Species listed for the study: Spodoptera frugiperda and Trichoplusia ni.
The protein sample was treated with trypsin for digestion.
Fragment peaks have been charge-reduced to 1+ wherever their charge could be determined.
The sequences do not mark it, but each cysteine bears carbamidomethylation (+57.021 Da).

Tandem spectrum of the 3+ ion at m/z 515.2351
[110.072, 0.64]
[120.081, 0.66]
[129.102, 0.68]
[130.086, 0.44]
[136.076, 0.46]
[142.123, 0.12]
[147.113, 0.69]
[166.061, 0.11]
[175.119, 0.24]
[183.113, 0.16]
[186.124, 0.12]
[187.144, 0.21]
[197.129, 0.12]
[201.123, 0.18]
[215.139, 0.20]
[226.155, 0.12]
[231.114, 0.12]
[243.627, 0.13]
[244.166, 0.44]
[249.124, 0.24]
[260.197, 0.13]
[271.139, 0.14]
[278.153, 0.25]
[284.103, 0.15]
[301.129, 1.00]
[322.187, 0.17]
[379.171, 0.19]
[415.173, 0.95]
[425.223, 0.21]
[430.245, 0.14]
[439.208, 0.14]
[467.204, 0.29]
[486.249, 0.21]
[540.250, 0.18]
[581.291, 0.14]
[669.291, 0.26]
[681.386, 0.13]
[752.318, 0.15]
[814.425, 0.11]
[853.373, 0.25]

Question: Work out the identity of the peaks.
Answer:
110.072 immonium H
120.081 immonium F
129.102 y_1-H2O
130.086 y_1-NH3
136.076 immonium Y
147.113 y_1
187.144 internal IT-CO
197.129 internal IT-H2O
215.139 internal IT
278.153 y_2
301.129 b_2
415.173 b_3
425.223 y_3
540.250 y_4
669.291 y_5
853.373 y_7-CH4SO

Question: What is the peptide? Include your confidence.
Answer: YHNVITM[Oxidation]EDFMK, probability 99%

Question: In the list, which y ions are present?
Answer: y1, y2, y3, y4 and y5.

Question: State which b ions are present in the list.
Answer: b2 and b3.

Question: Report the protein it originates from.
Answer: GDP-fucose protein O-fucosyltransferase 1 (LOC118273229, A0A9R0DAK6, Spodoptera frugiperda), residues 88 to 99; number of other genes with the same peptide: 1.